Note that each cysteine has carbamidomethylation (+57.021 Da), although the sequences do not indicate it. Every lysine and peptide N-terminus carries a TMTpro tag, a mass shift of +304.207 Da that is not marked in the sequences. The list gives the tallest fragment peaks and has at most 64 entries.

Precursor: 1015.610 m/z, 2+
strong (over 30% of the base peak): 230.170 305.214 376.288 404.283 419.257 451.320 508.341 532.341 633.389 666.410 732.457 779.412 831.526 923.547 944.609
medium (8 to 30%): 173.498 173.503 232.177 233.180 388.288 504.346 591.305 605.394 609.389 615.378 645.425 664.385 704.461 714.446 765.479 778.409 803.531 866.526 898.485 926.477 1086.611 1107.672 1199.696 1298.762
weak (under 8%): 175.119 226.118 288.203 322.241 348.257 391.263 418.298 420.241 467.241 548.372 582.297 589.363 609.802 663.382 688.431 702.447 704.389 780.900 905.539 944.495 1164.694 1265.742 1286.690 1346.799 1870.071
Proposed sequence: VQTVVLYGTVGTGK - firm, 99%
Modifications: only the fixed ones; Bonds covered: 13 of 13; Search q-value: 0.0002; From protein: NLR family member X1 (Nlrx1, Q5FVQ8); Precursor neutral mass: 2029.205 Da; Stretches of unproven order: none
Interpreted peaks: y1 at 451.320, y2 at 508.341, y3 at 609.389, y4 at 666.410, y5 at 765.479, y6 at 866.526, y7 at 923.547, y8 at 1086.611, y9 at 1199.696, y10 at 1298.762, b1 at 404.283, b2 at 532.341, b3 at 633.389, b4 at 732.457, b5 at 831.526, b6 at 944.609, b7 at 1107.672, b8 at 1164.694, b9 at 1265.742, y7-H2O at 905.539, b3-H2O at 615.378, b4-H2O at 714.446, b10-H2O at 1346.799, a1 at 376.288, a2 at 504.346, a3 at 605.394, a4 at 704.461, a5 at 803.531, whole tag at 305.214

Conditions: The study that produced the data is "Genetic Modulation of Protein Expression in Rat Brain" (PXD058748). The specimen is from Rattus norvegicus. The digest was prepared with trypsin. These are HCD spectra acquired on Orbitrap Fusion.